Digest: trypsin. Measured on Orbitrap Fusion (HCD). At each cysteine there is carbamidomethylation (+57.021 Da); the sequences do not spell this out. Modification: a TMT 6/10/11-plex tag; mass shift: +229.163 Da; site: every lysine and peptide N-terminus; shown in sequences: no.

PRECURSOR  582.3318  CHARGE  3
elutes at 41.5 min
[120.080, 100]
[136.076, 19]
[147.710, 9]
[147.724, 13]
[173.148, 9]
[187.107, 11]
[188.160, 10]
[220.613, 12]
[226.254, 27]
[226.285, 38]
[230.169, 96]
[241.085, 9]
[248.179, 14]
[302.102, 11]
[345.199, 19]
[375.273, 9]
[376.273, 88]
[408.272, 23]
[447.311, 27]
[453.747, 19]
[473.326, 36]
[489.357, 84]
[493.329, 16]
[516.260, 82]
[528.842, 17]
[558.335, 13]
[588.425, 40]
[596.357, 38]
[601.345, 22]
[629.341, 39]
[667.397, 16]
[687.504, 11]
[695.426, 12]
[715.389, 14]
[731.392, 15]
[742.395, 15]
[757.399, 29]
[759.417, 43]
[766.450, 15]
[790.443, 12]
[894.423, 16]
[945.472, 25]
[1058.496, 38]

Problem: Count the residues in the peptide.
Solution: 12 residues in total.

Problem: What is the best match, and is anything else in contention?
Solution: DGNIQEGDVVLK [almost certain]

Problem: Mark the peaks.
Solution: 230.169 = whole tag; 376.273 = y1; 489.357 = y2; 516.260 = b3; 588.425 = y3; 629.341 = b4; 1058.496 = b8; 757.399 = b5; 601.345 = a4; 345.199 = b1

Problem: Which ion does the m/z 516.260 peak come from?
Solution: The ion observed at m/z 516.260 is b3. It represents the first 3 residues (DGN), charge 1+.

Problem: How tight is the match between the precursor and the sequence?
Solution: The theoretical m/z is 582.3330, which gives an error of -2.1 ppm.